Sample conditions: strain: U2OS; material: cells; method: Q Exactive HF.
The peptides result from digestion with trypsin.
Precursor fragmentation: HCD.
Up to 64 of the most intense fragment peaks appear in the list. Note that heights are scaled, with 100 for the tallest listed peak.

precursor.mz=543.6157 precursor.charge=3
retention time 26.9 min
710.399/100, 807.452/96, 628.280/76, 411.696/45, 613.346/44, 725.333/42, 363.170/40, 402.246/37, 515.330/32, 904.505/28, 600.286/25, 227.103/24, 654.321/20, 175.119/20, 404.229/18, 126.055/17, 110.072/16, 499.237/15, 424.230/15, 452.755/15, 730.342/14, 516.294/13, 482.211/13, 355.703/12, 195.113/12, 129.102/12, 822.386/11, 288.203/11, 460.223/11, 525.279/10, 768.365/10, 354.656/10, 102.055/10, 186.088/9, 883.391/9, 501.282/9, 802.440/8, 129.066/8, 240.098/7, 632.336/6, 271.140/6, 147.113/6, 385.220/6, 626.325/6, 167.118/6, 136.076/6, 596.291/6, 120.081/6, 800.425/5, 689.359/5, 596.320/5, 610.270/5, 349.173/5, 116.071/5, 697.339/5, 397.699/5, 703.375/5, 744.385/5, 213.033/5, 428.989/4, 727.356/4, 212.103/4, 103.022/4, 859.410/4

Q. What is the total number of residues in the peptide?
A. It has 16 residues.

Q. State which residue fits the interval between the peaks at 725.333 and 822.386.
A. Spacing 97.053 -> proline (P), residue mass 97.053.

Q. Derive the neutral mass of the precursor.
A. That works out to 1627.825 Da: (m/z − 1.00728) × 3.

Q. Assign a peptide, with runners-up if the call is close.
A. GGRGGNEPPPPPPPFR
Assignment confidence: 99%

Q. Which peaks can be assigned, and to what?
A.
102.055: imm E
120.081: imm F
167.118: internal PP-CO
175.119: y1
195.113: internal PP
227.103: internal EP
354.656: b8-NH3^2
355.703: y6^2
363.170: b8^2
404.229: y7^2
411.696: b9^2
452.755: y8^2
460.223: b10^2
482.211: b6-NH3
499.237: b6
501.282: y9^2
516.294: y4
596.320: y5-NH3
600.286: a7
610.270: b7-H2O
613.346: y5
628.280: b7
697.339: a8
710.399: y6
725.333: b8
807.452: y7
822.386: b9
904.505: y8

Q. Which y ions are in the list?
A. y1, y4, y5, y6, y7, y8 and y9.

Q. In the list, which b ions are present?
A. b6, b7, b8, b9 and b10.